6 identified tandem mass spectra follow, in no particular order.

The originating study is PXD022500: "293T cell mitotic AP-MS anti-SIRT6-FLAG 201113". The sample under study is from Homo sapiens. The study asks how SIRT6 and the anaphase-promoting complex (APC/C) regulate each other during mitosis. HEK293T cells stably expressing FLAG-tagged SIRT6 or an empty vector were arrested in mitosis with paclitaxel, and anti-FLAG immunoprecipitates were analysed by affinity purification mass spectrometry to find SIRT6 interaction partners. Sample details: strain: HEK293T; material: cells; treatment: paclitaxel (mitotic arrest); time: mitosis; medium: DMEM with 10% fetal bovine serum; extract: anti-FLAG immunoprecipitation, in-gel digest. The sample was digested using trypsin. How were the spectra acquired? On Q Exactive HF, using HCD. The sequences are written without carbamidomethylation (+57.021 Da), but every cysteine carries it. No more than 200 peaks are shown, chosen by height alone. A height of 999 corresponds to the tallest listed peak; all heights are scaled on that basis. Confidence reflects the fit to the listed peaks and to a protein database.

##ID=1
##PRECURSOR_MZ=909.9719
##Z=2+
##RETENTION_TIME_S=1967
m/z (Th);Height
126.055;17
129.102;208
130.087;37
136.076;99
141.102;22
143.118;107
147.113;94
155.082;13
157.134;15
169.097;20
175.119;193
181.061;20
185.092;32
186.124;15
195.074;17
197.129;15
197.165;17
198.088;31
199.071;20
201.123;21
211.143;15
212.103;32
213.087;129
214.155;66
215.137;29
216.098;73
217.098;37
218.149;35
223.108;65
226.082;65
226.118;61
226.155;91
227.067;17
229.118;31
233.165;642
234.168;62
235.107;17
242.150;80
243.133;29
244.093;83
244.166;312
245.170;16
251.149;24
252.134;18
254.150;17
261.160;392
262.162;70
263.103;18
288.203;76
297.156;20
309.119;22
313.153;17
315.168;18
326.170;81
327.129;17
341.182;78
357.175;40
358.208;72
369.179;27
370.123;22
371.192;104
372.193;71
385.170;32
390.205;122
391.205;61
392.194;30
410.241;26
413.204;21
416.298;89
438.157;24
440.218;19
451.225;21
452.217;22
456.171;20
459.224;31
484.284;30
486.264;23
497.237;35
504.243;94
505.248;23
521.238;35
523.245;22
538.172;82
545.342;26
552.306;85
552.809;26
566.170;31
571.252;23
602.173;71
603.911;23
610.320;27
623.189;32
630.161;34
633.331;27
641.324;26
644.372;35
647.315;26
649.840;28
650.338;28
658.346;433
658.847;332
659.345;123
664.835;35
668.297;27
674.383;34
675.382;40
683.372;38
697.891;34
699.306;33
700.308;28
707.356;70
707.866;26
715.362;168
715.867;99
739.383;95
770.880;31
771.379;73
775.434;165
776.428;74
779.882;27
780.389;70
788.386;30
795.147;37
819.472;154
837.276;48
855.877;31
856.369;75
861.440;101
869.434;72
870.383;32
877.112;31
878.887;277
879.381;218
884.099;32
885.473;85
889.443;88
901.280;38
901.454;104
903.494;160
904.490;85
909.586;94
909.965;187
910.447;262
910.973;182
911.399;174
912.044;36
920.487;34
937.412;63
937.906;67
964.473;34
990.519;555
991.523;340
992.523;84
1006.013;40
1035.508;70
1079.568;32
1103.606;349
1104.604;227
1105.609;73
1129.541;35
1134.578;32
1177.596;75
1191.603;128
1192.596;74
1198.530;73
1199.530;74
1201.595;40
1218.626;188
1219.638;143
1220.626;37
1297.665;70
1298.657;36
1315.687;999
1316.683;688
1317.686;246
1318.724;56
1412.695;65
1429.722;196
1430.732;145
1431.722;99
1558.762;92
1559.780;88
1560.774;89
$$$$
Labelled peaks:
175.119,y1
288.203,y2
416.298,y3
545.342,y4
674.383,y5
775.434,y6
903.494,y7
990.519,y8
1103.606,y9
552.306,y9++
1218.626,y10
1315.687,y11
658.346,y11++
1429.722,y12
715.362,y12++
1558.762,y13
779.882,y13++
261.160,b2
390.205,b3
504.243,b4
885.473,y7-H2O
1201.595,y10-NH3
1297.665,y11-H2O
649.840,y11-NH3++
1412.695,y12-NH3
770.880,y13-H2O++
771.379,y13-NH3++
699.306,b6-NH3
233.165,a2
901.454,prec-NH3++
909.965,prec++
185.092,int. PD-CO
198.088,int. SQ-H2O
201.123,int. LS
212.103,int. NP
213.087,int. PD
215.137,int. LE-CO
216.098,int. SQ
226.082,int. EN-H2O
229.118,int. DL
243.133,int. LE
244.093,int. EN
326.170,int. PDL
327.129,int. NPD
357.175,int. LEN
413.204,int. PDLS
456.171,int. ENPD
234.168,a2 iso1
262.162,b2 iso1
391.205,b3 iso1
505.248,b4 iso1
552.809,y9++ iso1
650.338,y11-NH3++ iso1
658.847,y11++ iso1
659.345,y11++ iso2
700.308,b6-NH3 iso1
715.867,y12++ iso1
904.490,y7 iso1
991.523,y8 iso1
992.523,y8 iso2
1104.604,y9 iso1
1105.609,y9 iso2
1219.638,y10 iso1
1298.657,y11-H2O iso1
1316.683,y11 iso1
1317.686,y11 iso2
1430.732,y12 iso1
Candidates, best first:
1) FLENPDLSQTEEKLR (90%)
Precursor mass error: +7.3 ppm
Matched intensity: 59%
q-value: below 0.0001
Protein: Ribosome assembly protein METTL17, mitochondrial (METTL17, Q9H7H0)
Precursor neutral mass: 1817.929 Da

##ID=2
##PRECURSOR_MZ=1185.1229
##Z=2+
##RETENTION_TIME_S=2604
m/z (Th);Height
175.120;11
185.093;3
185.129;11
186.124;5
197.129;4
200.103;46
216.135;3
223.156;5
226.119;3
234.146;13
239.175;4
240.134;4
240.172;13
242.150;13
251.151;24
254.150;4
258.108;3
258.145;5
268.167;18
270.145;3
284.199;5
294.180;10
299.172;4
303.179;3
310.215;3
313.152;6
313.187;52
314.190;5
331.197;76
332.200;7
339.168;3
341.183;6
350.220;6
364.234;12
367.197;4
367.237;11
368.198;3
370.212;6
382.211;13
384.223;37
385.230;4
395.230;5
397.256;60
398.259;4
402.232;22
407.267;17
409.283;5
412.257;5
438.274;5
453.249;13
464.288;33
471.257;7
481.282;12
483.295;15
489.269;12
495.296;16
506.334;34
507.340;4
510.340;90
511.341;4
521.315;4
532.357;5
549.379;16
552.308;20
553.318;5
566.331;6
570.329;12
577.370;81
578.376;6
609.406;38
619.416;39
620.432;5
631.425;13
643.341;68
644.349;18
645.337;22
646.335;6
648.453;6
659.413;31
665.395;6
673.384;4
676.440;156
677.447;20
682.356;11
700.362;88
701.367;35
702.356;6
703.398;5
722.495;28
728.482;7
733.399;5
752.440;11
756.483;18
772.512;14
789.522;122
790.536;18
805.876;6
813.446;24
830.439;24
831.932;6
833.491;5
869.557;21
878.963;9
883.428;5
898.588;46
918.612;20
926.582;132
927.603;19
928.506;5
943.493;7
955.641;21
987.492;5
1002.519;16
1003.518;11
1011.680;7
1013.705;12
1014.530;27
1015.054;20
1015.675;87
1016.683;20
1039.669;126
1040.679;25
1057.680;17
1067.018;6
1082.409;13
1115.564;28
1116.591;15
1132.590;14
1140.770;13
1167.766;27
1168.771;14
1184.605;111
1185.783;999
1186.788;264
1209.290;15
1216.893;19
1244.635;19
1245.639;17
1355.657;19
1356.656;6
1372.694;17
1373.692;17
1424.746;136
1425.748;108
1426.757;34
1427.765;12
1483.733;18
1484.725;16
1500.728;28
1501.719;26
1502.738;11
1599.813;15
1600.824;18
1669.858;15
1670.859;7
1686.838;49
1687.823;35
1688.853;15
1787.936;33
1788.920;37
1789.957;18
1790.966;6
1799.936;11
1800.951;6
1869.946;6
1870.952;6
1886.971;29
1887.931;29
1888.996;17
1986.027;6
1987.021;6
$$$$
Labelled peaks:
234.146,y2
331.197,y3
402.232,y4
489.269,y5
643.341,y7
700.362,y8
813.446,y9
1014.530,y11
1115.564,y12
1244.635,y13
1372.694,y14
1500.728,y15
1599.813,y16
1686.838,y17
1799.936,y18
1886.971,y19
1986.027,y20
200.103,b2
313.187,b3
384.223,b4
483.295,b5
570.329,b6
1669.858,b16
216.135,y2-H2O
471.257,y5-H2O
682.356,y8-H2O
1355.657,y14-NH3
1483.733,y15-NH3
1869.946,y19-NH3
367.197,b4-NH3
552.308,b6-H2O
665.395,b7-H2O
752.440,b8-H2O
1424.746,b14-H2O
240.134,int. AVS-H2O
258.145,int. AVS
268.167,int. LGP
284.199,int. LAV
313.152,int. PGSA
382.211,int. NLGP
412.257,int. QLAV
314.190,b3 iso1
332.200,y3 iso1
385.230,b4 iso1
644.349,y7 iso1
701.367,y8 iso1
1245.639,y13 iso1
1356.656,y14-NH3 iso1
1373.692,y14 iso1
1425.748,b14-H2O iso1
1426.757,b14-H2O iso2
1427.765,b14-H2O iso3
1484.725,y15-NH3 iso1
1501.719,y15 iso1
1600.824,y16 iso1
1670.859,b16 iso1
1800.951,y18 iso1
1870.952,y19-NH3 iso1
1987.021,y20 iso1
Candidates, best first:
1) AQLAVSLSVQQETSNLGPGSAPSK (99%)
Precursor mass error: +3.3 ppm
Matched intensity: 28%
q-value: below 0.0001
Protein: Pre-mRNA cleavage complex 2 protein Pcf11 (PCF11, O94913)
Precursor neutral mass: 2368.231 Da

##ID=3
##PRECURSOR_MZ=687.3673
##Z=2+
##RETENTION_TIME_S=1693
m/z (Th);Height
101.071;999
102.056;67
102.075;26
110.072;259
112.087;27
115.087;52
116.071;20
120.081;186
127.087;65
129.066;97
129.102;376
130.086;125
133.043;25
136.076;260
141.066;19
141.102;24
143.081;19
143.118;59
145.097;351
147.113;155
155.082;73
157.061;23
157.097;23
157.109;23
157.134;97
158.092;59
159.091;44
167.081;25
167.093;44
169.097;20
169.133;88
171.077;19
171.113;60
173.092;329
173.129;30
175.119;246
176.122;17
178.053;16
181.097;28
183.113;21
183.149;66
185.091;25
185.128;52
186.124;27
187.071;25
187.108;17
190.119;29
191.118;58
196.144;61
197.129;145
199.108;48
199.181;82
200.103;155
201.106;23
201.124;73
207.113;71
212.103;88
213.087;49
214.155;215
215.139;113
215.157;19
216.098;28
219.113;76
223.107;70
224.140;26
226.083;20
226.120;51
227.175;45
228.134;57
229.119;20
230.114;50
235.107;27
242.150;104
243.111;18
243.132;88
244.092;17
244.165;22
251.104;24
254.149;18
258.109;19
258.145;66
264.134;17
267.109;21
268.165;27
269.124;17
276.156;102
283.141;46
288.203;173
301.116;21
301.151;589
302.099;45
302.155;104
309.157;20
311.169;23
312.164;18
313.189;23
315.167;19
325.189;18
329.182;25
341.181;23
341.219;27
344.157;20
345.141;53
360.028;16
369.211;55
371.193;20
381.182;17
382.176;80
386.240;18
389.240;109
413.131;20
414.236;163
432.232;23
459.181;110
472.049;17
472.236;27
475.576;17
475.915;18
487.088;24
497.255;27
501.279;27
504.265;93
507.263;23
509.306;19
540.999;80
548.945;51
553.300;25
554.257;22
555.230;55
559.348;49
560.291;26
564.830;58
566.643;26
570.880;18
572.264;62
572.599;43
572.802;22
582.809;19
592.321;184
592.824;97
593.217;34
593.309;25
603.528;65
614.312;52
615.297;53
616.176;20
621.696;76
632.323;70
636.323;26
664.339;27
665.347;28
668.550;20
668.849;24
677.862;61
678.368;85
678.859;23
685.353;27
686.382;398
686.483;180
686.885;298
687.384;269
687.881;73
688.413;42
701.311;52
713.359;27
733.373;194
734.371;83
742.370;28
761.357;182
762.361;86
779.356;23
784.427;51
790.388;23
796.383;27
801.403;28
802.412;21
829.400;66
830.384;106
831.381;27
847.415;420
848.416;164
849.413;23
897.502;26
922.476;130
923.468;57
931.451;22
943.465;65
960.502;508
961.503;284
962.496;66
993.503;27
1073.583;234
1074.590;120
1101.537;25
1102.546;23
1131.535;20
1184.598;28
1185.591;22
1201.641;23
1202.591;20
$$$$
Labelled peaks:
147.113,y1
276.156,y2
389.240,y3
504.265,y4
632.323,y5
733.373,y6
847.415,y7
960.502,y8
1073.583,y9
1201.641,y10
173.092,b2
301.151,b3
414.236,b4
129.102,y1-H2O
130.086,y1-NH3
258.145,y2-H2O
614.312,y5-H2O
615.297,y5-NH3
829.400,y7-H2O
830.384,y7-NH3
943.465,y8-NH3
472.236,y8-NH3++
592.321,y10-H2O++
155.082,b2-H2O
283.141,b3-H2O
509.306,b5-H2O
145.097,a2
386.240,a4
678.368,prec-H2O++
311.169,int. INT-H2O
313.189,int. AQI
329.182,int. INT
341.219,int. IIN
344.157,int. NTQ
345.141,int. TQD
459.181,int. NTQD
101.071,Imm-Q
102.056,Imm-E
102.075,Imm-Q iso1
302.155,b3 iso1
592.824,y10-H2O++ iso1
734.371,y6 iso1
831.381,y7-NH3 iso1
848.416,y7 iso1
849.413,y7 iso2
961.503,y8 iso1
1074.590,y9 iso1
Candidates, best first:
1) TAQIINTQDLEK (99%)
Precursor mass error: +0.2 ppm
Matched intensity: 46%
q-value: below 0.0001
Protein: Centromere-associated protein E (CENPE, Q02224)
Precursor neutral mass: 1372.720 Da

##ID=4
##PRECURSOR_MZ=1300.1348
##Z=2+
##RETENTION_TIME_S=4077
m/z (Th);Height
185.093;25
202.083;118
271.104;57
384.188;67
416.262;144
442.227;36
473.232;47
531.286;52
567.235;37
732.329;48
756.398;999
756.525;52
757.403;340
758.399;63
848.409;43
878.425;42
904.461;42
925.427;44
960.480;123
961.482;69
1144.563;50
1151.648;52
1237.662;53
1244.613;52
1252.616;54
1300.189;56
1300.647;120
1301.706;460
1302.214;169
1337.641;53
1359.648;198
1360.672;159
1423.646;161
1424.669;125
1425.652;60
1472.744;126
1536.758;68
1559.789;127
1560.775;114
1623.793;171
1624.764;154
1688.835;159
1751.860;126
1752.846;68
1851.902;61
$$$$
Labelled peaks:
416.262,y3
531.286,y4
756.398,y6
960.480,y8
1423.646,y12
1536.758,y13
1623.793,y14
1751.860,y15
202.083,b2
473.232,b5
848.409,b8
1472.744,y13-CH4SO
271.104,b3-H2O
384.188,b4-H2O
732.329,b7-NH3
757.403,y6 iso1
961.482,y8 iso1
Candidates, best first:
1) NSSLAEFVQSLSQTM[Oxidation]GFPQDQIR (90%)
Precursor mass error: +6.4 ppm
Matched intensity: 51%
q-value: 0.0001
Protein: Ubiquitin carboxyl-terminal hydrolase 7 (USP7, Q93009)
Precursor neutral mass: 2598.255 Da

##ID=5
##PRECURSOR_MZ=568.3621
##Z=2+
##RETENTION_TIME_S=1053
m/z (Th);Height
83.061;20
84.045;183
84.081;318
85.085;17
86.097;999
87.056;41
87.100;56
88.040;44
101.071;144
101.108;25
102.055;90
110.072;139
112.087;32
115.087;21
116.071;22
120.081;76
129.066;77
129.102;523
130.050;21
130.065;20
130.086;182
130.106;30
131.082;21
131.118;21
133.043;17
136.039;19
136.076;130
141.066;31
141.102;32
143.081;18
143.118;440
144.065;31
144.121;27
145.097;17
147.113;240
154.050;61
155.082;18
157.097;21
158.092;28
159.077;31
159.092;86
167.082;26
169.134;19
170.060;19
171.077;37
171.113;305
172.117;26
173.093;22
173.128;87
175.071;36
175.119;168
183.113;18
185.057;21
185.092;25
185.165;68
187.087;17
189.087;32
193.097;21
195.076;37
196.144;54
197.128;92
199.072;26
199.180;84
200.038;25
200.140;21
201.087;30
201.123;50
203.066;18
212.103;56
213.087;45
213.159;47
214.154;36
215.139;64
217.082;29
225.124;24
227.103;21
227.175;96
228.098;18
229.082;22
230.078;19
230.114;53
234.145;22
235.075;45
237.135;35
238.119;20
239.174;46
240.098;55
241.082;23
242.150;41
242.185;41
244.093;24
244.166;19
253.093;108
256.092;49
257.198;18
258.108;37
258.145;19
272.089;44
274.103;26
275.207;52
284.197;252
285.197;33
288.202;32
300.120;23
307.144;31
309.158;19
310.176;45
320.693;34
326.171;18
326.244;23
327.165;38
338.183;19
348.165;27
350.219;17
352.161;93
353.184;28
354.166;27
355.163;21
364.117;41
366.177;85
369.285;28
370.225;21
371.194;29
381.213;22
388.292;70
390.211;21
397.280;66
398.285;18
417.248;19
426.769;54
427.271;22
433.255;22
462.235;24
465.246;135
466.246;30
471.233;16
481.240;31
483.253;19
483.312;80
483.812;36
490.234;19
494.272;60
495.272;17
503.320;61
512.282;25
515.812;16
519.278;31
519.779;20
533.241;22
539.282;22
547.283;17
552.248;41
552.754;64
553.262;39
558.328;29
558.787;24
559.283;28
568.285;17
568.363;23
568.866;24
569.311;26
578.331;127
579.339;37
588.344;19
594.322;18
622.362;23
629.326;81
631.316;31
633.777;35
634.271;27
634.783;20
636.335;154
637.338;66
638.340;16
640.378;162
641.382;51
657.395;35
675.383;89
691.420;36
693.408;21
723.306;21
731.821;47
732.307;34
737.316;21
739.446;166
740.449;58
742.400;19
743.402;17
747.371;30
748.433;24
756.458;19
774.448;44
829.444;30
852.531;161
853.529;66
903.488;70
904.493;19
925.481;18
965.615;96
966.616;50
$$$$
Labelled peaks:
147.113,y1
275.207,y2
388.292,y3
503.320,y4
640.378,y5
320.693,y5++
739.446,y6
370.225,y6++
852.531,y7
426.769,y7++
965.615,y8
483.312,y8++
171.113,b2
284.197,b3
397.280,b4
748.433,b7
129.102,y1-H2O
130.086,y1-NH3
257.198,y2-H2O
622.362,y5-H2O
143.118,a2
369.285,a4
568.363,prec++
326.244,int. VIL
350.219,int. LVH
352.161,int. VHD
366.177,int. HDI
465.246,int. LVHD
494.272,int. HDIK
84.081,Imm-K-NH3
86.097,Imm-L/I
88.040,Imm-D
101.108,Imm-K
110.072,Imm-H
85.085,Imm-K-NH3 iso1
87.100,Imm-L/I iso1
144.121,a2 iso1
172.117,b2 iso1
285.197,b3 iso1
398.285,b4 iso1
427.271,y7++ iso1
466.246,int. LVHD iso1
483.812,y8++ iso1
495.272,int. HDIK iso1
568.866,prec++ iso1
641.382,y5 iso1
740.449,y6 iso1
853.529,y7 iso1
966.616,y8 iso1
Candidates, best first:
1) AVILVHDIKK (99%)
Precursor mass error: -2.5 ppm
Matched intensity: 49%
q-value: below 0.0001
Protein: Activating signal cointegrator 1 complex subunit 3 (ASCC3, Q8N3C0)
Precursor neutral mass: 1134.710 Da

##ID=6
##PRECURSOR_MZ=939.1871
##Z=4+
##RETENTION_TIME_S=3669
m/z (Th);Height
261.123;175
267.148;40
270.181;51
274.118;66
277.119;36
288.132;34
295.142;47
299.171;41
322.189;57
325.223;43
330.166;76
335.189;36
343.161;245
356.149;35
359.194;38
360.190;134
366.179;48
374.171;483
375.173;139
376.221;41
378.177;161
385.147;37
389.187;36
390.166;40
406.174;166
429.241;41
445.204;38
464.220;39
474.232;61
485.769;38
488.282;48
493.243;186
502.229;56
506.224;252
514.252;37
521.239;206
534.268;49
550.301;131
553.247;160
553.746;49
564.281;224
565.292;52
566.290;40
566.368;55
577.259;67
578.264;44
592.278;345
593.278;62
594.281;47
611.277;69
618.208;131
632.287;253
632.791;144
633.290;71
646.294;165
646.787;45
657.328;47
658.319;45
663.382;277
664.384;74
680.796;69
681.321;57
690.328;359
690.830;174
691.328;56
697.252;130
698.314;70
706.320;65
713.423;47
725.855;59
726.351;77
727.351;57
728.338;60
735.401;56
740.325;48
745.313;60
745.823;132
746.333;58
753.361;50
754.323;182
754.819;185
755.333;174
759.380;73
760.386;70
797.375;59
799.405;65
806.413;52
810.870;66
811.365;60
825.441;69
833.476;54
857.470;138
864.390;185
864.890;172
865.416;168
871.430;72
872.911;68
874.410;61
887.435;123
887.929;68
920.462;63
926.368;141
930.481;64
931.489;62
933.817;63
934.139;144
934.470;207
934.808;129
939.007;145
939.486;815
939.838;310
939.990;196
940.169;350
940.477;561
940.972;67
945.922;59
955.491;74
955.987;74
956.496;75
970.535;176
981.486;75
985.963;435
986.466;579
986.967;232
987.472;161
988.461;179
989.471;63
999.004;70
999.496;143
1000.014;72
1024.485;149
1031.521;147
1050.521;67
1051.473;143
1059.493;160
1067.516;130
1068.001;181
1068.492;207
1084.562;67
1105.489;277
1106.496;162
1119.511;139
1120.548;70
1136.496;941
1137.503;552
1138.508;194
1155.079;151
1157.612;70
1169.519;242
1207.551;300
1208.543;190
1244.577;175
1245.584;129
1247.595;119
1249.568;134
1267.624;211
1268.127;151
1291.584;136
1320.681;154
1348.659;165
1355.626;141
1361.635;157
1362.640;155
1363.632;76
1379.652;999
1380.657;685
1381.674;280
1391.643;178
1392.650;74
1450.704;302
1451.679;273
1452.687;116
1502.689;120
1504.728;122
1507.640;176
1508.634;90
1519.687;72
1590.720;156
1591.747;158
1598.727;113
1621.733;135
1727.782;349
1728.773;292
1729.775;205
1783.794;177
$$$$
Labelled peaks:
359.194,y3
611.277,y5
698.314,y6
1169.519,y10
1379.652,y12
690.328,y12++
1450.704,y13
725.855,y13++
872.911,y15++
985.963,y17++
1067.516,y18++
261.123,b2
360.190,b3
488.282,b4
1105.489,b9
553.247,b9++
1291.584,b10
646.294,b10++
1507.640,b12
754.323,b12++
810.870,b13++
1783.794,b14
1361.635,y12-H2O
681.321,y12-H2O++
1727.782,y15-NH3
864.390,y15-NH3++
680.796,b11-H2O++
745.313,b12-H2O++
745.823,b12-NH3++
1519.687,b25-H2O++
325.223,int. PVK
330.166,int. SEL
366.179,int. FFA
374.171,int. PEF
390.166,int. YPE
521.239,int. PEFF
592.278,int. PEFFA
618.208,int. PEEM[Oxidation]D
375.173,int. PEF iso1
553.746,b9++ iso1
593.278,int. PEFFA iso1
594.281,int. PEFFA iso2
690.830,y12++ iso1
691.328,y12++ iso2
726.351,y13++ iso1
754.819,b12++ iso1
811.365,b13++ iso1
864.890,y15-NH3++ iso1
986.466,y17++ iso1
986.967,y17++ iso2
987.472,y17++ iso3
1106.496,b9 iso1
1362.640,y12-H2O iso1
1363.632,y12-H2O iso2
1380.657,y12 iso1
1508.634,b12 iso1
1728.773,y15-NH3 iso1
1729.775,y15-NH3 iso2
Candidates, best first:
1) YPVKPEEM[Oxidation]DWSELYPEFFAPLTQNQSHDDPK (90%)
Precursor mass error: +5.6 ppm
Matched intensity: 39%
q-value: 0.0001
Protein: tRNA (guanine-N(7)-)-methyltransferase (METTL1, Q9UBP6)
Precursor neutral mass: 3752.719 Da